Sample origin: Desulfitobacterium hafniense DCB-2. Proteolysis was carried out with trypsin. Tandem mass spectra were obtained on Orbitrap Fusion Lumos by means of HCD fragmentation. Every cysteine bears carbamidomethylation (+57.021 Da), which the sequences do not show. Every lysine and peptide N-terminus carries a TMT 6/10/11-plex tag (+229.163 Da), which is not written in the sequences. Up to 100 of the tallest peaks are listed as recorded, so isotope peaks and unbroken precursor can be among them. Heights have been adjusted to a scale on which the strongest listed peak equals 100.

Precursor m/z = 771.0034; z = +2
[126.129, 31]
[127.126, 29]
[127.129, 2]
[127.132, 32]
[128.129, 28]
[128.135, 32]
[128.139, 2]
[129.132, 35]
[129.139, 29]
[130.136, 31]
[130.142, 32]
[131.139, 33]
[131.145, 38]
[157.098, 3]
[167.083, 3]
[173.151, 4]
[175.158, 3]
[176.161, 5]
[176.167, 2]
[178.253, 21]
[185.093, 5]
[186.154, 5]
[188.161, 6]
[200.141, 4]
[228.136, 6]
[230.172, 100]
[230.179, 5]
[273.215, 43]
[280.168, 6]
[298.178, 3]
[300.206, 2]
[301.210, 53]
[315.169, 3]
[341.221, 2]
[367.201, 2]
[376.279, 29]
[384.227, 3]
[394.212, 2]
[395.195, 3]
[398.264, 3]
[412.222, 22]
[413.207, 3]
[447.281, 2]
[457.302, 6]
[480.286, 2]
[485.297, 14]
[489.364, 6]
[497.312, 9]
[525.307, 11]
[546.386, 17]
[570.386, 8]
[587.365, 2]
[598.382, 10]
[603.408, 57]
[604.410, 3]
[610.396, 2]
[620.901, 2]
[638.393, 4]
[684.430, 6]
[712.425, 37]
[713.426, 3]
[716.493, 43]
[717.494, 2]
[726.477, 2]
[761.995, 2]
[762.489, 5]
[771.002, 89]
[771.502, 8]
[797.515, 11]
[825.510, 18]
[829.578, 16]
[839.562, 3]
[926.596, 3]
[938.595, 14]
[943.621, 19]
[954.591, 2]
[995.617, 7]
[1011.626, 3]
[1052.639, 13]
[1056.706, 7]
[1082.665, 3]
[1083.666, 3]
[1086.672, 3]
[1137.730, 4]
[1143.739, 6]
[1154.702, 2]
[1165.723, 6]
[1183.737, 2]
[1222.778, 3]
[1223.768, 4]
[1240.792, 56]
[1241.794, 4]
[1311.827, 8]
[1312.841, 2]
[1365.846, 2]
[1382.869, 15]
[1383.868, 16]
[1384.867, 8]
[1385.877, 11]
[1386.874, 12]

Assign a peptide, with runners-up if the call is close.
- APSLNILGGLK | near certain

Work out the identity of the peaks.
376.28 y1, 489.36 y2, 546.39 y3, 603.41 y4, 716.49 y5, 829.58 y6, 943.62 y7, 1056.71 y8, 1143.74 y9, 1240.79 y10, 620.90 y10 2+, 301.21 b1, 398.26 b2, 485.30 b3, 598.38 b4, 712.43 b5, 825.51 b6, 938.60 b7, 995.62 b8, 1052.64 b9, 1165.72 b10, 926.60 y7-NH3, 1222.78 y10-H2O, 1223.77 y10-NH3, 273.22 a1, 457.30 a3, 570.39 a4, 684.43 a5, 797.52 a6, 1137.73 a10, 762.00 p-H2O 2+, 762.49 p-NH3 2+, 771.00 p 2+, 157.10 PS-CO internal, 167.08 PS-H2O internal, 185.09 PS internal, 200.14 LN-CO internal, 228.14 LN internal, 280.17 PSL-H2O internal, 298.18 PSL internal, 315.17 SLN internal, 341.22 LNI internal, 412.22 PSLN internal, 525.31 PSLNI internal, 638.39 PSLNIL internal, 230.17 whole tag, 126.13 reporter, 127.13 reporter, 127.13 reporter, 127.13 reporter, 128.13 reporter, 128.14 reporter, 128.14 reporter, 129.13 reporter, 129.14 reporter, 130.14 reporter, 130.14 reporter, 131.14 reporter, 131.15 reporter, 604.41 y4 isotope, 713.43 b5 isotope, 717.49 y5 isotope, 771.50 p 2+ isotope, 1241.79 y10 isotope

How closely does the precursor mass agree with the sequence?
Theoretical m/z 770.9950; mass error +10.9 ppm.